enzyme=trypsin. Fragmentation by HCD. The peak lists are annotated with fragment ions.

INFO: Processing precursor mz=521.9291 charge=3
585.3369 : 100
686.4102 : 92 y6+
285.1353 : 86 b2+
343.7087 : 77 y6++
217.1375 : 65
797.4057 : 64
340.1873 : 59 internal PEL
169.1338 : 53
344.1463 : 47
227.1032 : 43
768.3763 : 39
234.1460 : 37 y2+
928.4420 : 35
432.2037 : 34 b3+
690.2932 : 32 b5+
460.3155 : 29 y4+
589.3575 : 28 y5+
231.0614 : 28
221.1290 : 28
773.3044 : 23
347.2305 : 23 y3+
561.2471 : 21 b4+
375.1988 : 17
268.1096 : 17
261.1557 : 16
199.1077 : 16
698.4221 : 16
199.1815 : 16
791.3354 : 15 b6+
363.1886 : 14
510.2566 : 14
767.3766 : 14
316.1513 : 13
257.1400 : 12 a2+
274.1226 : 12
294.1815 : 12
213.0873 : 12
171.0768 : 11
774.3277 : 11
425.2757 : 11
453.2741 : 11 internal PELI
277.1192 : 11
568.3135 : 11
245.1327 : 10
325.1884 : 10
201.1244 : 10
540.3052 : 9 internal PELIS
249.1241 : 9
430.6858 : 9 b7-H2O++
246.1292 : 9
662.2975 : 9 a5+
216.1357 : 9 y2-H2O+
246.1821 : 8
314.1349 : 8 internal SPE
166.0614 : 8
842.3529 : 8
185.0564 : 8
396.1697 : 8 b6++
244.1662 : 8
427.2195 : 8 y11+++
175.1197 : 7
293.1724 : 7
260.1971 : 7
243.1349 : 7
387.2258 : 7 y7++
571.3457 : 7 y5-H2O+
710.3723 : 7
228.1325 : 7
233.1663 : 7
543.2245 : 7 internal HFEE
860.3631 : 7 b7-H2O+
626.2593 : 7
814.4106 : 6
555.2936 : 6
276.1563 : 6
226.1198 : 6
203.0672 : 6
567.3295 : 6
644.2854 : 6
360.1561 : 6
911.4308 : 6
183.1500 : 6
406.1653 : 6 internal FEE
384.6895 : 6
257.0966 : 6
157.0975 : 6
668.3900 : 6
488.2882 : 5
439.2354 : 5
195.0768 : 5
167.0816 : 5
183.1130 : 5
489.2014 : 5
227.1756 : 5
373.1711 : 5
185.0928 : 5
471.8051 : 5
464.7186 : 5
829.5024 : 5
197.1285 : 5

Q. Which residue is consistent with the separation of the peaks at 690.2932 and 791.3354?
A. The observed gap, 101.0422, agrees with the residue mass of threonine (T), 101.0477.

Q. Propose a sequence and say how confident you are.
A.
1) FHFEETSPELISK (0.99)